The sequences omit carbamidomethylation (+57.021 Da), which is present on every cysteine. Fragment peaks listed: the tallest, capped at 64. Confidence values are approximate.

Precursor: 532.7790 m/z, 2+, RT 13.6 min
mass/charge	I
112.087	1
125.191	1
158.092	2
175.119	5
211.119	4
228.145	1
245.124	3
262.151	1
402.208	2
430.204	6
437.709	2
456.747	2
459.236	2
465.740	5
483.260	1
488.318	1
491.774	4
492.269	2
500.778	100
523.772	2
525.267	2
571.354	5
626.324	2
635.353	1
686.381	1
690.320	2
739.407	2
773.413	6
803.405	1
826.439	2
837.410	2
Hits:
  ARSDM(+15.99)LLSR | near certain
Mods: oxidation on M5
Monoisotopic mass: 1063.5444 Da
Error: -0.9 ppm
Share of listed intensity explained: 87%
Bond coverage: 6 of 8
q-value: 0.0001
From protein: Protein NipSnap homolog 2 (NIPSNAP2, O75323)
Protein positions: 156-164
Taxon: Homo sapiens
Precursor neutral mass: 1063.543 Da
Peak annotations:
ion	m/z
parent-CH4SO^2	500.778
y7-CH4SO	773.413
b4	430.204
y1	175.119
y5-CH4SO	571.354
b2-NH3	211.119
y2-NH3	245.124
b7-CH4SO	739.407
parent-H2O^2	523.772
b6-CH4SO	626.324
y7	837.410
b7^2	402.208
b8-CH4SO	826.439
y1-NH3	158.092
b6	690.320
y5	635.353
y6-CH4SO	686.381
b7	803.405
y2	262.151
b2	228.145
y4	488.318
imm(R-NH3)	112.087

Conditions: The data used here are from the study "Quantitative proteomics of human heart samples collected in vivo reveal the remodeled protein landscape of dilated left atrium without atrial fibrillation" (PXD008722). Organism(s): Homo sapiens. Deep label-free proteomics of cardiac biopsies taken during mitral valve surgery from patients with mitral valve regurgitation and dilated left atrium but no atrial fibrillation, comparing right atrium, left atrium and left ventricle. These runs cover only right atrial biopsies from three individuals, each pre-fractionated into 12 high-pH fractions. Recorded for this sample: material: right atrium biopsy; clinical group: mitral valve regurgitation; fraction: 12. Peptides were produced with trypsin as the protease. The peptide ions were fragmented by HCD; the mass spectrometer was Q Exactive.